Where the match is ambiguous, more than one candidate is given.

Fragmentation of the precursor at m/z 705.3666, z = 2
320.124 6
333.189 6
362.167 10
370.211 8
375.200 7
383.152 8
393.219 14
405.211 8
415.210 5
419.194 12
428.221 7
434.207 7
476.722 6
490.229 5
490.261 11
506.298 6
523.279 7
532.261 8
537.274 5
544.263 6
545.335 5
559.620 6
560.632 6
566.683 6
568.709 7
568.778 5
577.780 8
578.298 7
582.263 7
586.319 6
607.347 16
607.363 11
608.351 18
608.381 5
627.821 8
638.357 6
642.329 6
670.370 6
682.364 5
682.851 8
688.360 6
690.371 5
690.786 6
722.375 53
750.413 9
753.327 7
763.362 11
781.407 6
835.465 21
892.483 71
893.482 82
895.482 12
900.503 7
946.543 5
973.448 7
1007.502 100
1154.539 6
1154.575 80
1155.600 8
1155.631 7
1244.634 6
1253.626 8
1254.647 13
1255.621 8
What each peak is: int. FDG 320.124, int. VFD 362.167, y3 393.219, y4 506.298, y10-18(2+) 568.778, y10(2+) 577.780, y5 607.363, b7 688.360, y6 722.375, y7 835.465, y8 892.483, y9 1007.502, y10 1154.575, y11 1253.626
Sequence: GVVFDGLDTLFAR
Assignment confidence: high
Chemical formula: C65H100N16O19; Calculated monoisotopic mass: 1408.7351 Da; Mass error: -11.6 ppm; Share of listed intensity explained: 47%; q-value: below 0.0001; Measured neutral mass: 1408.719 Da; Order not shown by the fragments: G1-V2, F11-R13

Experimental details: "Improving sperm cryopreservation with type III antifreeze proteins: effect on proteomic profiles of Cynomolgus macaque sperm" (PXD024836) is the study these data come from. Experimental condition: organism: Macaca fascicularis; material: sperm. Proteins were digested with trypsin. The instrument in this experiment was timsTOF Pro.